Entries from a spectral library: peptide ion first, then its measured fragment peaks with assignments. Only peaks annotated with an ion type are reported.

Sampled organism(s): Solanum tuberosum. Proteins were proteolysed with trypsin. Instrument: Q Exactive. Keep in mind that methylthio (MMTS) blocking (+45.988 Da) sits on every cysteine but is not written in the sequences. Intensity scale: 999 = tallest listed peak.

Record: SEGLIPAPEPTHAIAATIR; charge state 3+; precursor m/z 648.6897
102.056 / 66 = immonium E, 110.073 / 170 = immonium H, 141.101 / 245 = internal-PA-CO, 169.096 / 307 = internal-PA, 175.118 / 155 = y1, 189.088 / 190 = a2, 211.143 / 63 = internal-IP, 217.084 / 396 = b2,
274.104 / 999 = b3, 359.193 / 481 = a4, 369.177 / 125 = b4-H2O, 387.188 / 466 = b4, 395.193 / 115 = internal-PAPE, 407.201 / 59 = internal-PTHA, 426.756 / 155 = y8++, 472.278 / 116 = a5,
482.265 / 72 = b5-H2O, 500.272 / 65 = b5, 525.808 / 501 = y10++, 531.326 / 135 = y5, 581.323 / 91 = y11-H2O++, 638.854 / 619 = y12++, 644.409 / 163 = y6, 674.372 / 160 = y13++,
715.445 / 245 = y7, 722.899 / 325 = y14++, 779.439 / 55 = y15++, 852.506 / 134 = y8, 953.557 / 58 = y9, 1050.607 / 484 = y10, 1179.651 / 49 = y11, 1276.702 / 118 = y12
Estimated confidence: 99%

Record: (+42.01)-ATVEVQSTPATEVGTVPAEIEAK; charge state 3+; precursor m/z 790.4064
102.057 / 77 = immonium E, 147.110 / 70 = y1, 169.099 / 196 = internal-PA, 211.110 / 66 = internal-VE-H2O, 215.105 / 425 = b2, 218.150 / 113 = y2, 228.136 / 90 = internal-VQ, 229.119 / 203 = internal-VE,
231.098 / 68 = internal-TE, 252.135 / 135 = internal-TPA-H2O, 268.163 / 230 = internal-VPA, 270.145 / 154 = internal-TPA, 286.174 / 167 = a3, 296.161 / 587 = b3-H2O, 298.141 / 275 = internal-PAE, 314.171 / 712 = b3,
329.182 / 109 = y3-H2O, 330.165 / 219 = y3-NH3, 347.193 / 98 = y3, 357.177 / 68 = internal-EVQ, 399.187 / 184 = internal-PATE, 411.224 / 121 = internal-PAEI, 425.201 / 109 = b4-H2O, 443.214 / 734 = b4,
460.277 / 128 = y4, 498.259 / 116 = internal-PATEV, 540.266 / 152 = internal-PAEIE, 542.282 / 235 = b5, 555.278 / 43 = internal-PATEVG, 589.320 / 55 = y5, 611.302 / 94 = internal-PAEIEA, 660.357 / 43 = y6,
757.408 / 999 = y7, 856.477 / 95 = y8, 957.524 / 89 = y9, 996.535 / 69 = y10-H2O, 1014.546 / 352 = y10, 1113.613 / 88 = y11, 1511.792 / 42 = y15
Estimated confidence: 99%